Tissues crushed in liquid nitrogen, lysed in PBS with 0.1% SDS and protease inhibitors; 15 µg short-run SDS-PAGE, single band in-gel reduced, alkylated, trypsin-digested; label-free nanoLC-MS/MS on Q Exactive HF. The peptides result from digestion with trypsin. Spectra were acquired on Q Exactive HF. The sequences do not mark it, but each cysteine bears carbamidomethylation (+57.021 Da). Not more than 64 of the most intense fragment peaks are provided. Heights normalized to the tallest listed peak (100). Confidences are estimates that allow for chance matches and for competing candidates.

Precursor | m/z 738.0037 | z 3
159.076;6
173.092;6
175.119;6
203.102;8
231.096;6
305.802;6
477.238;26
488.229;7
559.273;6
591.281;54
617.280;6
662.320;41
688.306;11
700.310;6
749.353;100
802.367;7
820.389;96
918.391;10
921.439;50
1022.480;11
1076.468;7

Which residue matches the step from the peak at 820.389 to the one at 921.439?
The separation is 101.050, consistent with threonine (T) at residue mass 101.048.

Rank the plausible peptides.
{"TEKEETAEGTNTTASANGSASR": "secure, 99%"}

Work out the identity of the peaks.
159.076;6 GT internal
173.092;6 TA internal
175.119;6 y1
203.102;8 a2
231.096;6 b2
305.802;6 unassigned
477.238;26 y5
488.229;7 b4
559.273;6 unassigned
591.281;54 y6
617.280;6 b5
662.320;41 y7
688.306;11 b13-NH3²⁺
700.310;6 b6-H2O
749.353;100 y8
802.367;7 y9-H2O
820.389;96 y9
918.391;10 b8
921.439;50 y10
1022.480;11 y11
1076.468;7 b10

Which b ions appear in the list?
b2, b4, b5, b8 and b10.

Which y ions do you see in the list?
y1, y5, y6, y7, y8, y9, y10 and y11.